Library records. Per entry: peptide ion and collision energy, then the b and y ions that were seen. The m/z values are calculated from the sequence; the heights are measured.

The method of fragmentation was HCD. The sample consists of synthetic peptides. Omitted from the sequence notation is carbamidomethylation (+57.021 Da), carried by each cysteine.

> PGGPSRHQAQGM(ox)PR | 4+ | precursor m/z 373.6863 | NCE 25
136.589 5 y2++
155.081 12 b2
175.119 19 y1
272.172 100 y2
273.140 59 b8+++
276.648 6 b6++
296.819 29 b9+++
339.506 33 b10+++
345.178 75 b7++
358.513 35 b11+++
409.207 62 b8++
419.207 10 y3
427.547 4 y11+++
444.725 62 b9++
446.555 7 y12+++
465.562 36 y13+++
476.229 71 y4
508.755 11 b10++
537.265 48 b11++
592.291 11 y10++
604.287 27 y5
675.324 7 y6
689.348 11 b7

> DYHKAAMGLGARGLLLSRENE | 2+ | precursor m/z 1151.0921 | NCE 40
148.060 5 y1
262.103 4 y2
416.156 100 b3
544.251 33 b4
547.247 6 y4
615.289 47 b5
634.279 12 y5
686.326 20 b6
747.363 5 y6
817.366 6 b7
843.951 6 y16++
860.447 9 y7
879.470 10 y17++
943.517 5 y18++
987.472 6 b9
1012.047 10 y19++
1020.544 13 b19++
1030.553 22 y9
1077.565 12 b20++
1093.579 40 y20++

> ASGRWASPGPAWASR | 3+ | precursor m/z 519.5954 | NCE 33
159.076 5 b2
175.119 11 y1
260.137 2 y4++
262.151 7 y2
279.643 1 b5++
315.161 1 b6++
333.188 32 y3
344.182 66 y6++
358.677 4 b7++
372.199 9 b4
372.693 5 y7++
407.204 4 b8++
421.219 45 y8++
435.714 8 b9++
464.735 3 y9++
484.241 8 b10++
500.254 3 y10++
519.267 100 y4
558.278 12 b5
590.305 56 y5
612.799 1 b12++
629.315 21 b6
648.318 6 b13++
671.344 3 y12++
687.357 71 y6
699.855 17 y13++
716.347 75 b7
743.371 18 y14++
744.379 76 y7
813.400 1 b8
841.432 35 y8
870.422 56 b9
928.464 3 y9
967.474 1 b10
1038.512 6 b11
1185.580 1 y11

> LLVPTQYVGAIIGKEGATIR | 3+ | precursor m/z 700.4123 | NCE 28
175.119 3 y1
227.175 54 b2
326.244 8 b3
416.238 1 y8++
517.309 2 y5
593.351 1 y12++
642.885 3 y13++
646.352 4 y6
724.417 7 y14++
788.446 8 y15++
831.468 8 y8
838.970 8 y16++
887.497 100 y17++
937.031 17 y18++
944.552 6 y9
1057.636 3 y10
1185.695 6 y12
1284.763 1 y13

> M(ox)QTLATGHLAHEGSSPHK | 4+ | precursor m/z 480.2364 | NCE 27
147.113 46 y1
191.116 7 y3++
276.101 24 b2
284.172 6 y2
377.149 11 b3
400.535 10 y11+++
436.212 8 b12+++
439.709 7 y8++
453.225 80 y13+++
455.219 32 b13+++
468.257 11 y4
476.904 87 y14+++
514.599 36 y15+++
531.770 37 y10++
548.281 100 y16+++
589.293 27 b11++
591.278 37 b17+++
600.299 23 y11++
612.310 40 y6
628.810 39 y12++
679.334 31 y13++
714.853 77 y14++
741.353 18 y7
771.395 12 y15++

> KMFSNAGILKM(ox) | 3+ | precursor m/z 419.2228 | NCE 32
166.053 100 y1
260.143 17 b2
294.148 84 y2
407.232 68 y3
494.243 13 b4
520.316 13 y4
577.338 26 y5
608.286 27 b5
736.345 9 b7

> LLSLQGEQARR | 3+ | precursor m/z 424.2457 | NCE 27
175.119 1 y1
227.175 6 b2
265.662 1 y4++
314.207 1 b3
331.220 1 y2
358.694 2 y6++
402.257 1 y3
422.723 5 y7++
479.265 7 y8++
522.781 100 y9++
530.316 1 y4
579.323 22 y10++
716.380 1 y6
844.438 1 y7

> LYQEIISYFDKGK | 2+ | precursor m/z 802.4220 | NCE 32
147.113 3 y1
204.134 16 y2
277.155 28 b2
332.229 34 y3
405.213 32 b3
447.256 21 y4
479.256 2 y8++
534.256 57 b4
594.325 27 y5
647.340 19 b5
664.348 13 y11++
745.880 16 y12++
757.388 25 y6
760.424 5 b6
844.420 95 y7
847.456 2 b7
957.504 100 y8
1070.588 58 y9
1199.631 46 y10
1327.689 22 y11

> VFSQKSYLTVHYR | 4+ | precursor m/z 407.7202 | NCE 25
175.119 3 y1
238.124 15 y3++
247.144 7 b2
287.658 7 y4++
338.182 20 y2
339.184 2 b6++
389.549 2 y9+++
394.724 8 y6++
432.235 3 y10+++
461.246 82 y11+++
475.241 38 y3
476.256 11 y7++
477.258 1 b8++
510.268 100 y12+++
519.772 17 y8++
574.310 20 y4
583.819 26 y9++
647.849 4 y10++
675.357 26 y5
677.362 2 b6
691.365 11 y11++
788.441 6 y6
951.505 2 y7
1038.537 4 y8
1054.557 1 b9

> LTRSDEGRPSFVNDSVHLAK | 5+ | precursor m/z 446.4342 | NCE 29
147.113 63 y1
215.139 10 b2
218.150 33 y2
234.650 32 y4++
284.184 10 y5++
327.700 20 y6++
331.234 38 y3
338.177 7 b9+++
385.214 22 y7++
442.235 15 y8++
468.293 95 y4
509.607 7 y14+++
550.278 48 b10++
567.361 34 y5
573.299 9 b5
623.812 100 b11++
633.310 16 b17+++
654.393 49 y6
673.347 28 b12++
730.368 11 b13++
769.420 39 y7
787.882 19 b14++
883.463 45 y8
982.532 7 y9